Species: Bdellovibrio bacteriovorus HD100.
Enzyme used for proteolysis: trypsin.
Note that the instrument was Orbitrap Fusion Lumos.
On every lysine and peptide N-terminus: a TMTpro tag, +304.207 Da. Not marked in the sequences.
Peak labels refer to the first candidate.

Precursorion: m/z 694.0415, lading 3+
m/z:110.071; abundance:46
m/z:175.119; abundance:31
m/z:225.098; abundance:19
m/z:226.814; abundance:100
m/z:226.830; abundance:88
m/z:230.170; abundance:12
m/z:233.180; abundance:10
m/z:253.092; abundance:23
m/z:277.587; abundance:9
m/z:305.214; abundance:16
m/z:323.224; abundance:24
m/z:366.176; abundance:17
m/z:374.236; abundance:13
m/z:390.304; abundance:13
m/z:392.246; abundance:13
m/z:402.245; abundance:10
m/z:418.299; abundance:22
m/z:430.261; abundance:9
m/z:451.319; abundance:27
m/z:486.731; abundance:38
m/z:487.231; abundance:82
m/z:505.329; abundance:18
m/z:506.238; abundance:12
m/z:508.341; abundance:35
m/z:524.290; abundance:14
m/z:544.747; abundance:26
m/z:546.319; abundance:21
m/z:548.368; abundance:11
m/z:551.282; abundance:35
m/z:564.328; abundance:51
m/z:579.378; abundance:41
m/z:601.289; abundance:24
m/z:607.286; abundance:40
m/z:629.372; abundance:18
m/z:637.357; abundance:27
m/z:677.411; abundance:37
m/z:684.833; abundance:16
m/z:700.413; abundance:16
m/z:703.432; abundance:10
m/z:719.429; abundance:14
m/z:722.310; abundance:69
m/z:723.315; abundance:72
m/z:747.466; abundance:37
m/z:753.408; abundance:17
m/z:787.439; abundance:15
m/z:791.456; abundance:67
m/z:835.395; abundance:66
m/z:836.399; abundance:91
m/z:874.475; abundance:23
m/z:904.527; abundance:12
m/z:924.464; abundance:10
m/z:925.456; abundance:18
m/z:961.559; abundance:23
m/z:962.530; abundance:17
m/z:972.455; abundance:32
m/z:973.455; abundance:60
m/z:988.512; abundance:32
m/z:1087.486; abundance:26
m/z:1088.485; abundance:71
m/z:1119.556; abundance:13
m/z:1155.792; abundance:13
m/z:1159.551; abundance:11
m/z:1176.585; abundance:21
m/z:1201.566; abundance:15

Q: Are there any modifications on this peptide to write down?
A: The answer is no.

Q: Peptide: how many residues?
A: It contains 18 residues.

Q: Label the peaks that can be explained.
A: 175.12 (y1), 305.21 (cleaved tag), 402.25 (y4), 546.32 (b3-H2O), 551.28 (y11-H2O^2+), 564.33 (b3), 629.37 (y6), 677.41 (b4), 700.41 (y7), 787.44 (y8), 791.46 (b5), 874.48 (y9), 904.53 (b6), 961.56 (b7), 988.51 (y10), 1119.56 (y11), 1159.55 (y12-NH3), 1176.59 (y12)

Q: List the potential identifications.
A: TASINLGMNSSALNIGGR
Est. probability: 0.99

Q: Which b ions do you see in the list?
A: b3, b4, b5, b6 and b7.